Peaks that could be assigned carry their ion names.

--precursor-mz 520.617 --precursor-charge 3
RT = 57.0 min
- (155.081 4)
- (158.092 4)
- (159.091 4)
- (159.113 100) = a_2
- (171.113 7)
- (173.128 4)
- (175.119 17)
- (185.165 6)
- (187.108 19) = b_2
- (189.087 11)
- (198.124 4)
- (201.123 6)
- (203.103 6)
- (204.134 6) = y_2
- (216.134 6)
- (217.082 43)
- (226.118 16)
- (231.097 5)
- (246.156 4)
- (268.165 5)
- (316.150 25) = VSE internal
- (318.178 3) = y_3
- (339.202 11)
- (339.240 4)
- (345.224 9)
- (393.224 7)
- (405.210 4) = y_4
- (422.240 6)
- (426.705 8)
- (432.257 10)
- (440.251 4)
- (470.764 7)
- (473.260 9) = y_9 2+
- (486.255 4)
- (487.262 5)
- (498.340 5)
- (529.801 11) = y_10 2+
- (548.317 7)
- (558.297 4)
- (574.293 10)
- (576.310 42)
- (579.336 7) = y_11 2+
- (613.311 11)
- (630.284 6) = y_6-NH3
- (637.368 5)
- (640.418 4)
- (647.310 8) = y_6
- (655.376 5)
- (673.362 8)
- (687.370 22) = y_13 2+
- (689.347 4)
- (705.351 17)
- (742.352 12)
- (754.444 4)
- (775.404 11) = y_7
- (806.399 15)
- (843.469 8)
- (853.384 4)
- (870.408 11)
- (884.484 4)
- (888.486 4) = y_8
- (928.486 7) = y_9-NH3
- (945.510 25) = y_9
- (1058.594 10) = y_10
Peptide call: SVSEVIGLKQNSNGK
Certainty: 99%
Elemental formula: C65H114N20O24
Monoisotopic mass: 1558.8315 Da
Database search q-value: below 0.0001
Species: Ruegeria pomeroyi
Measured neutral mass: 1558.829 Da
Order not shown by the fragments: S1-V2, S3-E4, Q10-N11, G14-K15

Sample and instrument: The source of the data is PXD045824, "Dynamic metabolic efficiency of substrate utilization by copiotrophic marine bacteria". Organisms in this study: Alteromonas macleodii and Ruegeria pomeroyi DSS-3. Two copiotrophic marine bacteria, Ruegeria pomeroyi DSS-3 and Alteromonas macleodii MIT1002, were grown in batch culture on glucose, acetate, or both at equal carbon equivalents. Growth, uptake, respiration and gene and protein expression were followed through the growth cycle to understand determinants of bacterial growth and carbon use efficiency. Proteomes of biological triplicates were measured by label-free LC-MS/MS. Sample conditions: strain: DSS-3; material: cells; medium: acetate. Proteolysis: trypsin. The spectra were recorded on Orbitrap Fusion.